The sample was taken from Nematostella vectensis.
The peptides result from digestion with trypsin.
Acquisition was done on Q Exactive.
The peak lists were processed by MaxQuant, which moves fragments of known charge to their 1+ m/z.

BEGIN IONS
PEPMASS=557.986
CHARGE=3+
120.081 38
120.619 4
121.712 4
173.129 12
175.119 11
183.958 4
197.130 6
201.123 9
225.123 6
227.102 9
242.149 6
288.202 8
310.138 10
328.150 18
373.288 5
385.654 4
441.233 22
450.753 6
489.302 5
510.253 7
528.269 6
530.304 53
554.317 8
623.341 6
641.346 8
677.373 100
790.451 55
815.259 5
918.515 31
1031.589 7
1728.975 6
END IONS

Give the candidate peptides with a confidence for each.
LSPETILQLFNQLR
ID confidence: 99%

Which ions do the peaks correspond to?
Imm-F at 120.081; a2 at 173.129; y1 at 175.119; b2 at 201.123; PE internal at 227.102; LQ internal at 242.149; y2 at 288.202; PET-H2O internal at 310.138; PET internal at 328.150; PETI internal at 441.233; b5-H2O at 510.253; b5 at 528.269; y4 at 530.304; PETIL internal at 554.317; b6-H2O at 623.341; b6 at 641.346; y5 at 677.373; y6 at 790.451; y7 at 918.515; y8 at 1031.589

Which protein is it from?
Prefoldin subunit 2 (NEMVEDRAFT_v1g148111, A7T6Q6), residues 16 to 29.

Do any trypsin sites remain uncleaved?
No.

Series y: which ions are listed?
y1, y2, y4, y5, y6, y7 and y8.